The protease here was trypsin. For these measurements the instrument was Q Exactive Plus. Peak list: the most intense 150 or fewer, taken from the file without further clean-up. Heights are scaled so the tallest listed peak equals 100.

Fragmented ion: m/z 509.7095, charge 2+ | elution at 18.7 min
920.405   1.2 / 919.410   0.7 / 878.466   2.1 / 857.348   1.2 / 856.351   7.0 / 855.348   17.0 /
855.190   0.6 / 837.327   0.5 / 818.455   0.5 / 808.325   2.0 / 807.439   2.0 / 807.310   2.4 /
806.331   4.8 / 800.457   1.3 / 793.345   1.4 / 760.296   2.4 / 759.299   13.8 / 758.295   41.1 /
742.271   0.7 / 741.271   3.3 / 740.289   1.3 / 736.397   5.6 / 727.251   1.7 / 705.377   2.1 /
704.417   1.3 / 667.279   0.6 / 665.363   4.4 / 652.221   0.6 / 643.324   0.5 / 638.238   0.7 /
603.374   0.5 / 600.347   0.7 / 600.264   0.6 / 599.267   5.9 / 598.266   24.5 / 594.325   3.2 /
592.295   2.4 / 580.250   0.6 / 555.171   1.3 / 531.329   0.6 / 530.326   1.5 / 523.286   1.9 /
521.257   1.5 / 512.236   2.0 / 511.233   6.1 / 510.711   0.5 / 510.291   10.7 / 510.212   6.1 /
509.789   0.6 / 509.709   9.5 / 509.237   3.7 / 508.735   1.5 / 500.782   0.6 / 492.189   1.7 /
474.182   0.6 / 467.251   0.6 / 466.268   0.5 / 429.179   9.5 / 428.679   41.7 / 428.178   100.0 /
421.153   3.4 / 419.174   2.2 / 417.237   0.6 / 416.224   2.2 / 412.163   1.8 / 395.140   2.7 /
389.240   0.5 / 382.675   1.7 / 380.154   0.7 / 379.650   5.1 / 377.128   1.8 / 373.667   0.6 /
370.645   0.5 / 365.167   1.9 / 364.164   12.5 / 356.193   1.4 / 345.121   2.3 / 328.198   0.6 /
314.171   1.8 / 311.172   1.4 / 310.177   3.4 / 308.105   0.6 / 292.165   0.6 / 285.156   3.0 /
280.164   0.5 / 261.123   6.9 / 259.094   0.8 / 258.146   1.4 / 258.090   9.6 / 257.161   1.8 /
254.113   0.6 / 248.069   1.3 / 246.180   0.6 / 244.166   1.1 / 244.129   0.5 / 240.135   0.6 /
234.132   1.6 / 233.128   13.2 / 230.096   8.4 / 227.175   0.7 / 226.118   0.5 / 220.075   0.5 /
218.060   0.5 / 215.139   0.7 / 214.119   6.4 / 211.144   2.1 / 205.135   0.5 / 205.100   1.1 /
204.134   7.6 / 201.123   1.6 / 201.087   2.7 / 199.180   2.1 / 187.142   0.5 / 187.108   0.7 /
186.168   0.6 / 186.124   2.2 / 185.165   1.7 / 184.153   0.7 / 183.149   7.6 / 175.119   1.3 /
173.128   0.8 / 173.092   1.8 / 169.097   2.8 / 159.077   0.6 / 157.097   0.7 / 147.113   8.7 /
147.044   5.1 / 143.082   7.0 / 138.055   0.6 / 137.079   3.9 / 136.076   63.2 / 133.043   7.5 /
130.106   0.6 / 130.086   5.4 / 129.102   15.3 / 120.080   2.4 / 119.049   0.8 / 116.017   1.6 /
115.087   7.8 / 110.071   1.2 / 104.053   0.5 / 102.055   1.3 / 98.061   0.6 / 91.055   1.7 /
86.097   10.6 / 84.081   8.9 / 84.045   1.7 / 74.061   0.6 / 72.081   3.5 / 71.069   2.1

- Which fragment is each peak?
  84.081 imm. K-NH3
120.080 imm. F
129.102 y1-H2O
130.086 y1-NH3
130.106 y1-H2O 13C
133.043 imm. C(cam)
136.076 imm. Y
137.079 imm. Y 13C
147.113 y1
186.124 y2-H2O
187.108 y2-NH3
204.134 y2
205.135 y2 13C
218.060 int. C[Carbamidomethyl]G
220.075 int. C[Carbamidomethyl]S-CO
230.096 int. PC[Carbamidomethyl]-CO
233.128 a2
234.132 a2 13C
248.069 int. C[Carbamidomethyl]S
258.090 int. PC[Carbamidomethyl]
259.094 int. PC[Carbamidomethyl] 13C
261.123 b2
308.105 int. FC[Carbamidomethyl]
345.121 int. PC[Carbamidomethyl]S
364.164 y3
365.167 y3 13C
370.645 y6-H2O^2
377.128 int. C[Carbamidomethyl]SF-H2O
379.650 y6^2
380.154 y6^2 13C
395.140 int. C[Carbamidomethyl]SF
419.174 y7-H2O^2
421.153 b3
428.178 y7^2
428.679 y7^2 13C
429.179 y7^2 13C2
492.189 int. PC[Carbamidomethyl]SF
509.709 parent^2
510.212 parent^2 13C
510.711 parent^2 13C2
555.171 int. C[Carbamidomethyl]SFC[Carbamidomethyl]
580.250 y5-H2O
598.266 y5
599.267 y5 13C
652.221 int. PC[Carbamidomethyl]SFC[Carbamidomethyl]
740.289 y6-H2O
741.271 y6-NH3
742.271 y6-NH3 13C
758.295 y6
759.299 y6 13C
760.296 y6 13C2
855.348 y7
856.351 y7 13C
857.348 y7 13C2

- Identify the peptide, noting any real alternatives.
  YPC[Carbamidomethyl]SFC[Carbamidomethyl]GK
Conf.: 99%

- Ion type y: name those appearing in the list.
  y1, y2, y3, y5, y6 and y7.

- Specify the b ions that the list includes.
  b2 and b3.

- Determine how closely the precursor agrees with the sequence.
  m/z calculated: 509.7097. Resulting error: -0.4 ppm.

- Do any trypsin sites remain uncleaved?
  Zero missed sites.